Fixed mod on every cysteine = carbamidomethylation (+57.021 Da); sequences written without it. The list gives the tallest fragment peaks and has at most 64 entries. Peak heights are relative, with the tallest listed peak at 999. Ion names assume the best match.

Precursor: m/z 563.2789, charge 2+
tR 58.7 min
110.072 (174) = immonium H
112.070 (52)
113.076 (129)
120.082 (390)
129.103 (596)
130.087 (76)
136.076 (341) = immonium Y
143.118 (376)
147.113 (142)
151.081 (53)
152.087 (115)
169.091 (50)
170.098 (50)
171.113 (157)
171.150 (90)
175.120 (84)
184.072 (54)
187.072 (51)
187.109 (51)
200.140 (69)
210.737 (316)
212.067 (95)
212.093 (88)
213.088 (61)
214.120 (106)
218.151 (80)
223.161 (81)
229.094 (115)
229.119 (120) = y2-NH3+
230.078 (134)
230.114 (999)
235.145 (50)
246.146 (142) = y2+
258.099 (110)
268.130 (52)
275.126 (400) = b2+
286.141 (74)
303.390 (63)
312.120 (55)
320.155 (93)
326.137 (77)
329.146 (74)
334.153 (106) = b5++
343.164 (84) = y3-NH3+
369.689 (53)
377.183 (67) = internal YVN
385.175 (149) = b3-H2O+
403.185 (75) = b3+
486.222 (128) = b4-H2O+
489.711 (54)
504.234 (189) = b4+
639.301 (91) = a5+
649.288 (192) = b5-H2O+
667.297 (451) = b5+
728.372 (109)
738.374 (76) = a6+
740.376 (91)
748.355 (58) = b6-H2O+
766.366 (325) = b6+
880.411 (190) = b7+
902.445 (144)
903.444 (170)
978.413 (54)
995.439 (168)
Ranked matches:
1. HHQTYVNNL: 0.99
Mods: none
Calculated monoisotopic mass: 1124.5363 Da
Precursor mass error: +6.2 ppm
Bonds covered: 6 of 8
Termini: one end was not made by the enzyme

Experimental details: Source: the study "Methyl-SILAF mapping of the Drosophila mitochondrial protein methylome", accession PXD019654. Sample: Drosophila melanogaster. Digestion of the proteins employed trypsin. For these spectra the fragmentation method was HCD.